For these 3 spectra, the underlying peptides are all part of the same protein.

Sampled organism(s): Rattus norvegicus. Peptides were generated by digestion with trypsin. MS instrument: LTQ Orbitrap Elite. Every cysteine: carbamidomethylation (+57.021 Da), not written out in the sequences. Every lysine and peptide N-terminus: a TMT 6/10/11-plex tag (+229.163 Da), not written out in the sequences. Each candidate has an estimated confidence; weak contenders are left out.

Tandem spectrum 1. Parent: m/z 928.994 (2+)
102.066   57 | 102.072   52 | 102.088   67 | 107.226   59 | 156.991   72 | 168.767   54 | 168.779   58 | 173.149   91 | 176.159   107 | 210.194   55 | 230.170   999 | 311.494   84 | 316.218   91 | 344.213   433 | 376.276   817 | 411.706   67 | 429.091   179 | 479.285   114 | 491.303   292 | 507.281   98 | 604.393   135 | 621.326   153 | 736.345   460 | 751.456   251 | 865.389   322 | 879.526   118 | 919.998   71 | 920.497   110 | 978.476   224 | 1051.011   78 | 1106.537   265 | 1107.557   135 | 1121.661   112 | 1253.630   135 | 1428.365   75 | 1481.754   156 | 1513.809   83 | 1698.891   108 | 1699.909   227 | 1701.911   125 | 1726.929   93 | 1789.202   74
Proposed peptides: {"NYNDELQFLDK": "99%"}
Annotation:
230.170 cleaved tag
376.276 y1
736.345 b4
344.213 b1
865.389 b5
491.303 y2
1106.537 b7
751.456 y4
978.476 b6
621.326 b3
604.393 y3
879.526 y5
479.285 a2
1121.661 y7
920.497 precursor-NH3^2+
507.281 b2
316.218 a1
919.998 precursor-H2O^2+

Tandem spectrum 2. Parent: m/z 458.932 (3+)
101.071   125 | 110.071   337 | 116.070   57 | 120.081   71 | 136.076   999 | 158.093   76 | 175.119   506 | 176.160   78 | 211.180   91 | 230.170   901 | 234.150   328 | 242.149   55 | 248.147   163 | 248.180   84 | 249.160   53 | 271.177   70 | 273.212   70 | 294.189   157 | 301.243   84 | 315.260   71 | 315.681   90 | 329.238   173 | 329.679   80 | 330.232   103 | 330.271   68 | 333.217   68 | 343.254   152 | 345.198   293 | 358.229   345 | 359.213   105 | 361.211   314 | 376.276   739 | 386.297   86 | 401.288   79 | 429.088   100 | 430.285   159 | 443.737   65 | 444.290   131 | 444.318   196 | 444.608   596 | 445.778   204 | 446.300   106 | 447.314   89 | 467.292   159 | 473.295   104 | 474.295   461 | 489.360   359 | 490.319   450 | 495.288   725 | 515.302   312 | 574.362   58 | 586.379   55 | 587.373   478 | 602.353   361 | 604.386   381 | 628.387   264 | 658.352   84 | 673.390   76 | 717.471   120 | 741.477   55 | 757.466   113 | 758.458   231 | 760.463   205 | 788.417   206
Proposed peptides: {"MLQADPNK": "99%"}
Annotation:
230.170 cleaved tag
376.276 y1
587.373 y3
474.295 b2
490.319 y2
602.353 b3
361.211 b1
788.417 b5
294.189 y3^2+
101.071 immonium Q
446.300 a2
473.295 y2-NH3
673.390 b4
333.217 a1
574.362 a3

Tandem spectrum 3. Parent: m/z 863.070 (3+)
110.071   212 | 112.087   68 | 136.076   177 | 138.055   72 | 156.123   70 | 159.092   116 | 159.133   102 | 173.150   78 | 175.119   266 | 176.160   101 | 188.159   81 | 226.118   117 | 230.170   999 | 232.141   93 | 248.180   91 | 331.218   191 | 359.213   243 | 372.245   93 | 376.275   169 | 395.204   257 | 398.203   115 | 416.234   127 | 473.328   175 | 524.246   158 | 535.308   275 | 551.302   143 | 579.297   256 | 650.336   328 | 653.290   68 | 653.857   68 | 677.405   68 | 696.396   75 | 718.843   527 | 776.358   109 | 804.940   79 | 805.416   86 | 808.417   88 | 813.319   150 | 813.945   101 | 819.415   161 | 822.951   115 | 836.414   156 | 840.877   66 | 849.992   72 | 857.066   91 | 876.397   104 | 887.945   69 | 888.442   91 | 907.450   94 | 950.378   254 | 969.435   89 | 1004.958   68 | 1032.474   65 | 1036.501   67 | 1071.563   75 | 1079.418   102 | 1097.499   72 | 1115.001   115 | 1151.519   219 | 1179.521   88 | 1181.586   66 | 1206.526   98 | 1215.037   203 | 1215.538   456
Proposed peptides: {"EGYAWAEDKEHCEEYGR": "99%"}
Annotation:
230.170 cleaved tag
718.843 y9^2+
650.336 b4
175.119 y1
395.204 y3
579.297 b3
950.378 y7
359.213 b1
1151.519 b8
110.071 immonium H
331.218 a1
136.076 immonium Y
819.415 b10^2+
524.246 y4
836.414 b5
813.319 y6
551.302 a3
416.234 b2
159.092 immonium W
1115.001 y16^2+
776.358 y10^2+
876.397 y12^2+
1079.418 y8
907.450 b6
232.141 y2
888.442 b11^2+ isotope
857.066 precursor-H2O^3+
969.435 y13^2+
808.417 a5
887.945 b11^2+
653.290 y5
1004.958 y14^2+
112.087 immonium R-NH3
1036.501 b7
840.877 y11^2+
1032.474 b13^2+

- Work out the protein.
  RNA-splicing ligase RtcB homolog (Rtcb, Q6AYT3).

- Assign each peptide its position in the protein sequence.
  NYNDELQFLDK (4-14), EGYAWAEDKEHCEEYGR (182-198), MLQADPNK (199-206).

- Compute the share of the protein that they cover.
  36 of its 505 residues (7%).